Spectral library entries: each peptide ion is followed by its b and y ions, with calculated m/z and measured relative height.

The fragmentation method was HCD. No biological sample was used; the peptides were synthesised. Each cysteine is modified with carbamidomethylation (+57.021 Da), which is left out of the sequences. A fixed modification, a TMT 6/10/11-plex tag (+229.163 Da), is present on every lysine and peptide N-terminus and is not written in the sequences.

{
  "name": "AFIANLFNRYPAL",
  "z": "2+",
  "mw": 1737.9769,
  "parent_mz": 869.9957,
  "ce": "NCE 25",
  "masses": [300.192, 301.207, 448.276, 463.255, 561.360, 619.356, 632.397, 638.872, 720.404, 733.399, 746.440, 768.930, 804.448, 859.524, 880.468, 1006.592, 1107.595, 1178.632, 1276.736, 1291.716, 1438.784, 1439.800],
  "heights": [740, 800, 580, 190, 820, 130, 380, 710, 1000, 150, 310, 240, 800, 410, 260, 190, 230, 490, 90, 230, 270, 460],
  "ann": ["y3", "b1", "b2", "y4", "b3", "y5", "b4", "b9++", "b10++", "y6", "b5", "b11++", "b12++", "b6", "y7", "b7", "y9", "y10", "b9", "y11", "y12", "b10"]
}

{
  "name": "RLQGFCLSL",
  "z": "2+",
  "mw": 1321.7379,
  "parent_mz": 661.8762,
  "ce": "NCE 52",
  "masses": [132.102, 219.134, 342.721, 386.271, 416.256, 496.271, 499.355, 627.414, 684.435, 831.504, 991.534],
  "heights": [1000, 648, 833, 852, 296, 111, 963, 222, 537, 222, 19],
  "ann": ["y1", "y2", "b4++", "b1", "b5++", "b6++", "b2", "b3", "b4", "b5", "b6"]
}

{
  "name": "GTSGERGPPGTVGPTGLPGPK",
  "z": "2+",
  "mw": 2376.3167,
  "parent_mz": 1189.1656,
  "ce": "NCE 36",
  "masses": [376.276, 388.239, 473.328, 475.271, 530.350, 532.293, 627.403, 661.335, 691.865, 740.487, 790.915, 817.437, 819.426, 859.002, 874.458, 875.968, 924.494, 953.005, 971.511, 995.609, 1001.531, 1052.630, 1125.585, 1151.699, 1226.633, 1325.701, 1382.723, 1503.873, 1560.895, 1637.844, 1750.929],
  "heights": [40, 10, 220, 10, 70, 10, 1000, 30, 20, 40, 30, 80, 150, 60, 60, 110, 20, 60, 10, 50, 10, 90, 30, 20, 20, 40, 30, 20, 20, 30, 110],
  "ann": ["y1", "b2", "y2", "b3", "y3", "b4", "y4", "b5", "b13++", "y5", "b15++", "b6", "b16++", "y16++", "b7", "b17++", "b18++", "b19++", "b8", "y8", "b20++", "y9", "b10", "y10", "b11", "b12", "b13", "y14", "y15", "b16", "b17"]
}

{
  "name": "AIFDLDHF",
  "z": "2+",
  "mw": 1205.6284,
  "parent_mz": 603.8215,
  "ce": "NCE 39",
  "masses": [166.086, 301.207, 303.145, 414.291, 418.172, 521.282, 561.360, 676.387, 789.471, 904.498],
  "heights": [50, 500, 530, 450, 90, 110, 170, 1000, 140, 920],
  "ann": ["y1", "b1", "y2", "b2", "y3", "b7++", "b3", "b4", "b5", "b6"]
}

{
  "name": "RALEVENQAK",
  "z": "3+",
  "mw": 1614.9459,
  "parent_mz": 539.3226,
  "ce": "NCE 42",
  "masses": [193.639, 229.158, 350.221, 376.276, 399.755, 447.313, 457.308, 464.277, 521.298, 575.371, 585.327, 689.414, 699.435, 798.503, 927.546, 1041.589],
  "heights": [90, 70, 770, 1000, 140, 780, 70, 390, 320, 170, 110, 240, 330, 90, 120, 110],
  "ann": ["b1++", "b2++", "b4++", "y1", "b5++", "y2", "b2", "b6++", "b7++", "y3", "b8++", "y4", "b4", "b5", "b6", "b7"]
}

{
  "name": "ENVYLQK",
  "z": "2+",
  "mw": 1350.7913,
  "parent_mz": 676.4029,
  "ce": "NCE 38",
  "masses": [359.213, 376.276, 473.256, 504.334, 572.324, 617.418, 735.387, 780.482, 848.472, 879.550, 976.530, 993.593],
  "heights": [860, 920, 950, 890, 970, 770, 1000, 810, 530, 200, 340, 330],
  "ann": ["b1", "y1", "b2", "y2", "b3", "y3", "b4", "y4", "b5", "y5", "b6", "y6"]
}

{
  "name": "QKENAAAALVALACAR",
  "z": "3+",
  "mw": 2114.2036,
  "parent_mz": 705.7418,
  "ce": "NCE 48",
  "masses": [175.119, 246.156, 358.229, 406.187, 422.768, 477.224, 479.790, 515.308, 550.827, 586.345, 590.308, 621.864, 661.345, 678.406, 760.413, 873.497, 944.535, 958.572, 1015.572, 1029.609, 1086.609, 1100.646, 1171.684, 1271.689],
  "heights": [1000, 140, 350, 80, 260, 100, 770, 680, 750, 730, 100, 330, 170, 40, 120, 120, 110, 100, 100, 50, 60, 60, 50, 30],
  "ann": ["y1", "y2", "b1", "y3", "b3++", "y4", "b4++", "b5++", "b6++", "b7++", "y5", "b8++", "y6", "b9++", "y7", "y8", "y9", "b4", "y10", "b5", "y11", "b6", "b7", "y13"]
}

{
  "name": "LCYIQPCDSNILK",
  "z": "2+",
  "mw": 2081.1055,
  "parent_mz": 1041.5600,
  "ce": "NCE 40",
  "masses": [343.254, 376.276, 489.360, 503.285, 602.444, 666.348, 716.487, 779.432, 803.519, 907.491, 918.546, 1004.544, 1078.576, 1175.629, 1279.601, 1303.688, 1416.772, 1480.676],
  "heights": [570, 680, 450, 1000, 140, 980, 80, 590, 250, 560, 80, 10, 50, 320, 50, 20, 10, 30],
  "ann": ["b1", "y1", "y2", "b2", "y3", "b3", "y4", "b4", "y5", "b5", "y6", "b6", "y7", "y8", "b8", "y9", "y10", "b10"]
}

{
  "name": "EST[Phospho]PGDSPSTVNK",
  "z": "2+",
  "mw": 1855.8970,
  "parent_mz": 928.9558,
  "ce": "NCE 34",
  "masses": [359.213, 376.276, 446.245, 490.319, 589.387, 627.259, 690.435, 777.467, 874.520, 896.360, 961.552, 1076.578, 1230.653],
  "heights": [410, 390, 140, 360, 120, 80, 100, 60, 370, 140, 840, 70, 1000],
  "ann": ["b1", "y1", "b2", "y2", "y3", "b3", "y4", "y5", "y6", "b6", "y7", "y8", "y10"]
}

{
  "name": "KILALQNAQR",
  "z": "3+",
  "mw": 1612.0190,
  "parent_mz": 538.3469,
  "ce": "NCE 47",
  "masses": [175.119, 294.218, 303.178, 350.760, 374.215, 407.302, 442.820, 488.258, 499.362, 563.392, 587.428, 616.316, 620.413, 700.512, 729.400, 800.437, 813.596, 884.633, 913.521, 997.717, 1026.605],
  "heights": [760, 690, 110, 570, 100, 1000, 940, 120, 230, 140, 220, 110, 30, 90, 110, 150, 110, 90, 120, 20, 90],
  "ann": ["y1", "b1++", "y2", "b2++", "y3", "b3++", "b4++", "y4", "b5++", "b6++", "b1", "y5", "b7++", "b2", "y6", "y7", "b3", "b4", "y8", "b5", "y9"]
}

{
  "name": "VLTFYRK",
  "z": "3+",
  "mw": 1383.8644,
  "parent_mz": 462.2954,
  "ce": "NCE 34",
  "masses": [266.692, 329.239, 348.224, 376.276, 421.758, 442.323, 472.282, 505.305, 528.824, 543.370, 690.439, 853.502, 1056.640],
  "heights": [60, 360, 130, 1000, 90, 470, 140, 310, 530, 850, 410, 70, 30],
  "ann": ["y2++", "b1", "y3++", "y1", "y4++", "b2", "y5++", "b6++", "y6++", "b3", "b4", "b5", "y6"]
}

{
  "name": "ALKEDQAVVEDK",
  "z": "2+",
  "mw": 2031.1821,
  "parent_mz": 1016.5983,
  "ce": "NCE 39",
  "masses": [301.207, 376.276, 414.291, 491.303, 572.342, 607.861, 620.345, 657.395, 706.929, 719.414, 771.549, 809.956, 818.482, 828.964, 866.498, 889.519, 900.592, 1015.619, 1132.605, 1143.677, 1214.714, 1261.647, 1313.783, 1412.851, 1618.905, 1656.921],
  "heights": [300, 1000, 160, 240, 40, 120, 200, 70, 40, 190, 170, 40, 100, 30, 40, 80, 120, 450, 30, 160, 150, 40, 100, 40, 20, 50],
  "ann": ["b1", "y1", "b2", "y2", "b6++", "b7++", "y3", "b8++", "b9++", "y4", "b3", "y10++", "y5", "b11++", "y11++", "y6", "b4", "b5", "y8", "b6", "b7", "y9", "b8", "b9", "y10", "b11"]
}